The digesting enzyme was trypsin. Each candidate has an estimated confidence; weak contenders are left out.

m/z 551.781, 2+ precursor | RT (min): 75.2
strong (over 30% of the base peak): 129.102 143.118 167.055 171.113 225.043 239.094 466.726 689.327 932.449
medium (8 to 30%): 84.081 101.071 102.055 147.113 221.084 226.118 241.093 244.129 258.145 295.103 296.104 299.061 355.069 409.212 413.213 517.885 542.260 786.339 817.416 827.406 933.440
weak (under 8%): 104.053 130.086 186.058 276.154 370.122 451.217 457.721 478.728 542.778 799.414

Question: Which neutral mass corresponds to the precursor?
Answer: Taking the proton mass 1.00728 off the m/z and then multiplying by 2 gives 1101.547 Da.

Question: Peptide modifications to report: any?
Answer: Negative.

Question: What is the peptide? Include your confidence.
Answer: AVDKFEHEK
Confidence: 0.99

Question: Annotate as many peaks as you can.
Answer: 84.081 immonium K-NH3; 102.055 immonium E; 129.102 y1-H2O; 130.086 y1-NH3; 143.118 a2; 147.113 y1; 171.113 b2; 244.129 int(DK); 258.145 a3; 276.154 y2; 409.212 y6²⁺; 413.213 y3; 457.721 y7-H2O²⁺; 466.726 y7²⁺; 478.728 b8²⁺; 542.260 y4; 542.778 prec-H2O²⁺; 689.327 y5; 799.414 y6-H2O; 817.416 y6; 827.406 b7; 932.449 y7